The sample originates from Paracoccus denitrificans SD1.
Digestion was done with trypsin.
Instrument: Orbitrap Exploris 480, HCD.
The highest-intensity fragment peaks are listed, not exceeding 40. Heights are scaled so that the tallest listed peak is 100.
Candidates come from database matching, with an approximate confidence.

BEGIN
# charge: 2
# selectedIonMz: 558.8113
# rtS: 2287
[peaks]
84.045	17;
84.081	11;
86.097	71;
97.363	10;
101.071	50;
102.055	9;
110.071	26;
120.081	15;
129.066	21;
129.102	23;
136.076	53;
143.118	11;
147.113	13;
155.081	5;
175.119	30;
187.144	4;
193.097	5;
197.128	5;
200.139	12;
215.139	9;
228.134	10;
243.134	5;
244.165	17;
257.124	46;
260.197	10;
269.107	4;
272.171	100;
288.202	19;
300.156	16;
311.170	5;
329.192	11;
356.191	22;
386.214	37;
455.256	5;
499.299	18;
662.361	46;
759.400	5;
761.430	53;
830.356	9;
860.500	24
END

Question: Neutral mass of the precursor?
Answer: The calculation (m/z − 1.00728) × 2 returns 1115.608 Da.

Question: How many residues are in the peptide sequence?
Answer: Length: 11 residues.

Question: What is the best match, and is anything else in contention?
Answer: GAQVVYLGPGR (0.99)

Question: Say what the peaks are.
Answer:
y1+: 175.119
y3+: 329.192
y4+: 386.214
y5+: 499.299
y6+: 662.361
y7+: 761.430
y8+: 860.500
b2+: 129.066
b3+: 257.124
b4+: 356.191
b5+: 455.256
a2+: 101.071
int GP: 155.081
int QV-CO: 200.139
int QV: 228.134
imm Q-NH3: 84.045
imm L/I: 86.097
imm Y: 136.076

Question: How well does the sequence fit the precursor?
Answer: The mass error is -0.6 ppm, as the calculated m/z is 558.8116.

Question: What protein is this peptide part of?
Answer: AAA ATPase (Pden_3625, A1B848), residues 364 to 374.

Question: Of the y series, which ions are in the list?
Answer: y1, y3, y4, y5, y6, y7 and y8.

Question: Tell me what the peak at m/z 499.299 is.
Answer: m/z 499.299 is identified as y5+, representing the last 5 residues (LGPGR), charge 1+.